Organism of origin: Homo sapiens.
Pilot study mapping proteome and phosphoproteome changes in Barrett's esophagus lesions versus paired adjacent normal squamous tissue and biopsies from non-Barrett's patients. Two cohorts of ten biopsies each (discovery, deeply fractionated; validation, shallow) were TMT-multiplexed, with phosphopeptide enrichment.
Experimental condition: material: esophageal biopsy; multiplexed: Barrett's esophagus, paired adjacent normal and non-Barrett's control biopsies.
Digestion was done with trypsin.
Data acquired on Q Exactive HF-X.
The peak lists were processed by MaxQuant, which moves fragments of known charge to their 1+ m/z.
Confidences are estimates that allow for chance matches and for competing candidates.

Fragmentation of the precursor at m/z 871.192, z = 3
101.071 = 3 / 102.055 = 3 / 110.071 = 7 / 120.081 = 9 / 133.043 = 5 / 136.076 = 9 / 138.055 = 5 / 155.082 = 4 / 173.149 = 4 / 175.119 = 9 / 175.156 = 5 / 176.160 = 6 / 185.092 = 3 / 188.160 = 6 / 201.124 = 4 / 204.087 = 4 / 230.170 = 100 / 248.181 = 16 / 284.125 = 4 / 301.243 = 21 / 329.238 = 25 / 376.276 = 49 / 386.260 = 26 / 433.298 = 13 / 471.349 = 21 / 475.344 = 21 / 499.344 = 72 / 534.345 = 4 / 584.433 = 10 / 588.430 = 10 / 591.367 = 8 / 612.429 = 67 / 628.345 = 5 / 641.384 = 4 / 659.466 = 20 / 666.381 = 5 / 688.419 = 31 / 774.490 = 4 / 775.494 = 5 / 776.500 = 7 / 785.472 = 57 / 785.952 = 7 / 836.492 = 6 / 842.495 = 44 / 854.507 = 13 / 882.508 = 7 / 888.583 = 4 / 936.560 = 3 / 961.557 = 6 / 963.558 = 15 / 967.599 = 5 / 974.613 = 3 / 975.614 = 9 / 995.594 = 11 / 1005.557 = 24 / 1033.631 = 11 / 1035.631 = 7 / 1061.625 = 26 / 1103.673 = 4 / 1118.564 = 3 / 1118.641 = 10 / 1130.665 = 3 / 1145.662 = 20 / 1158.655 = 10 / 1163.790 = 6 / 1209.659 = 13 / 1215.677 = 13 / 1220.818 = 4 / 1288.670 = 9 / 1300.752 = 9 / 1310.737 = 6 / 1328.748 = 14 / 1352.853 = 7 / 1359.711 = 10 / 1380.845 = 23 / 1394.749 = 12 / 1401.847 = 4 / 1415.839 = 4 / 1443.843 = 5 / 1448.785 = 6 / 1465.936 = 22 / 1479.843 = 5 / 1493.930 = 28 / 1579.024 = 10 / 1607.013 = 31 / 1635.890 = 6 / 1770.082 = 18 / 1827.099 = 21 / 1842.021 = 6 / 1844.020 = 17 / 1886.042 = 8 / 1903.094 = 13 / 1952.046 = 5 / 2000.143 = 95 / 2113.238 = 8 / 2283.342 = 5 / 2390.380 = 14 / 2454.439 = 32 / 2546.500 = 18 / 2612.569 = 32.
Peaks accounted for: 376.276: y1 +K[+229.1629], 433.298: y2 +G, 534.345: y3 +T, 591.367: y4 +G, 688.419: y5 +P, 785.472: y6 +P, 842.495: y7 +G, 1005.557: y8 +Y, 1118.641: y9 +L, 1448.785: y12 +GC[+57.0215]L, 1903.094: y14 +PK[+229.1629], 2000.143: y15 +P, 2113.238: y16 +I, 2283.342: y18 +GI, 329.238: b1 +[+229.1629]-V, 386.260: b2 +G, 499.344: b3 +I, 612.429: b4 +I, 1163.790: b7 +PPK[+229.1629], 1220.818: b8 +G, 1380.845: b9 +C[+57.0215], 1493.930: b10 +L, 1607.013: b11 +L, 1770.082: b12 +Y, 1827.099: b13 +G, 301.243: a1, 471.349: a3, 584.433: a4, 1352.853: a9, 1465.936: a10, 1579.024: a11, 155.082: int. GP, 882.508: int. PPK[+229.1629]GC[+57.0215]L, 133.043: immonium C(cam), 136.076: immonium Y, 230.170: whole tag
Candidates:
1. [+229.1629]-VGIIPPK[+229.1629]GC[+57.0215]LLYGPPGTGK[+229.1629] (0.99)
PTMs: a TMT 6/10/11-plex tag on the N-terminus, a TMT 6/10/11-plex tag on K7, carbamidomethylation on C9 and a TMT 6/10/11-plex tag on K19
Chemical formula: C113[13C]12H206N25[15N]3O29S
Intensity explained: 61%
Source protein: 26S proteasome regulatory subunit 10B (PSMC6, P62333)
Location: 162-180
Protein's organism: Homo sapiens
Precursor neutral mass: 2610.554 Da